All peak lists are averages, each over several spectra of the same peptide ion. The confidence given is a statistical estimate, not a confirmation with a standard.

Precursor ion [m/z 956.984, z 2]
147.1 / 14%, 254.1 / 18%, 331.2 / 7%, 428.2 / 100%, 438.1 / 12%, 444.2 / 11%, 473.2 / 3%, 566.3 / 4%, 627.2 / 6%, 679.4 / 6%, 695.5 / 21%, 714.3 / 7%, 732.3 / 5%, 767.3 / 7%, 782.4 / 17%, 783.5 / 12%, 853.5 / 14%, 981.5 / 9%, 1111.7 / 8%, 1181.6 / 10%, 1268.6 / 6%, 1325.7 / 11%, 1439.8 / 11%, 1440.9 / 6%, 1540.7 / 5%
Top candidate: [+42.0106]-GTATTNGSAEQASAPVPALK [0.99]
Explained intensity: 80%
Stretches of unproven order: G1-T4, A9-E10, A14-V16, A18-L19
Fragment matches: {"147.1": "y1", "254.1": "b3-H2O", "331.2": "y3", "428.2": "y4", "627.2": "b7-H2O", "695.5": "y7", "714.3": "b8-H2O", "732.3": "b8", "782.4": "y8", "853.5": "y9", "981.5": "y10", "1181.6": "y12", "1268.6": "y13", "1325.7": "y14", "1439.8": "y15", "1440.9": "y15 13C", "1540.7": "y16"}

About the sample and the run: Species sampled: Zea mays. The peptide ions were fragmented by HCD. Expect fragment mass errors of up to 0.5 m/z.